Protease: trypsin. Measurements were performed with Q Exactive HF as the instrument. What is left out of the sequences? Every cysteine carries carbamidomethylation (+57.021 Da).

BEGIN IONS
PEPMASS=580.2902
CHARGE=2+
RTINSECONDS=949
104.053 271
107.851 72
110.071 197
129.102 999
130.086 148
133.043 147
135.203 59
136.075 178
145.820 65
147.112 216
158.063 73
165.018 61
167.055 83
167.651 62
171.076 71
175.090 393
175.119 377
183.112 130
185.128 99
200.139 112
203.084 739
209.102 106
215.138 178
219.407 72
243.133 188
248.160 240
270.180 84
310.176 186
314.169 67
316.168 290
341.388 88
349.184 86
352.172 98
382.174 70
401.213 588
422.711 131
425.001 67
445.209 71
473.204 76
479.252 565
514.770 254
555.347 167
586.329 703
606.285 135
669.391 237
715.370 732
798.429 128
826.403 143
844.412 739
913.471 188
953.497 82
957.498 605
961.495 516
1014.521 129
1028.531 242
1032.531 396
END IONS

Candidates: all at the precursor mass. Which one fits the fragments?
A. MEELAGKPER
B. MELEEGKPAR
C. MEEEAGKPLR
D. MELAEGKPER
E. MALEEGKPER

Answer: E

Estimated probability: 99%
What each peak is:
175.119 → y1
401.213 → y3
586.329 → y5
715.370 → y6
844.412 → y7
422.711 → y7++
957.498 → y8
479.252 → y8++
1028.531 → y9
514.770 → y9++
203.084 → b2
316.168 → b3
445.209 → b4
349.184 → y6-H2O++
826.403 → y7-H2O
175.090 → a2
185.128 → internal-AL
215.138 → internal-LE-CO
243.133 → internal-LE
314.169 → internal-ALE
104.053 → Imm-M
Apparently also in the isolation window: KAYEGGPPITK/2 at m/z 580.82, with y1 147.112, b2 200.139, y2 248.160, y5 555.347, b6 606.285, y7 669.391, y8 798.429, b9 913.471, y9 961.495, b10 1014.521, y10 1032.531